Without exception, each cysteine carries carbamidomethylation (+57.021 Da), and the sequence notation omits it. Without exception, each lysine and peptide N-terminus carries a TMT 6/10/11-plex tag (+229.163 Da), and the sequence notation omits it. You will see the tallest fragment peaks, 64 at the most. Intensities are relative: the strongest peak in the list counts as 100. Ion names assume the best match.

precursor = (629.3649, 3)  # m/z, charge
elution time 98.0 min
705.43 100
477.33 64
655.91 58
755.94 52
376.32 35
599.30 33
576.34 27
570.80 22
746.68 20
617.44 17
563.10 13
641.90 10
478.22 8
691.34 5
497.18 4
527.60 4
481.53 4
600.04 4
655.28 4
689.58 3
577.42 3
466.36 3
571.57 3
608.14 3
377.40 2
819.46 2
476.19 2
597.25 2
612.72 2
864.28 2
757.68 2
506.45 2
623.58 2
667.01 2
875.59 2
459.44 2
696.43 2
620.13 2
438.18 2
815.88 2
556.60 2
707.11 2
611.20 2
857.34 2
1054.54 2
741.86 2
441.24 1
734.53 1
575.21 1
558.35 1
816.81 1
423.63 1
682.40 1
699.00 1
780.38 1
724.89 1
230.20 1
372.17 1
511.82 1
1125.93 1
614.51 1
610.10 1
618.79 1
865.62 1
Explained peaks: y1 +K (376.32), y2 +T (477.33), y3 +V (576.34), y4 +L (689.58), y5 +G (746.68), y6 +E (875.59), b2 +HV (466.36), b7++ (506.45), b8++ +E (570.80), b9++ +G (599.30), b10++ +L (655.91), b11++ +V (705.43), b12++ +T (755.94), b4-NH3 (617.44), parent-H2O+++ (623.58), y1 isotope (377.40), y2 isotope (478.22), y3 isotope (577.42)
Best match: HVPAETFEGLVTK, 99%
Calculated monoisotopic mass: 1885.0715 Da
Mass error: +0.7 ppm
Intensity explained: 80%
Bonds covered: 7 of 12
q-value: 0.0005
From protein: DNA repair protein RAD50 (PAPYR_561, A0ABQ8UTX3)
Organism: Paratrimastix pyriformis
Observed mass: 1885.073 Da
Order taken from the database: H1-V2, P3-F7

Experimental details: Species sampled: Paratrimastix pyriformis. Experimental condition: material: cells; tmt channels: differential centrifugation subcellular fractions (LOPIT). Proteolysis: trypsin. For these measurements the instrument was Orbitrap Fusion and fragmentation was done by CID. Low-resolution MS/MS; allow 0.5 m/z on fragment masses.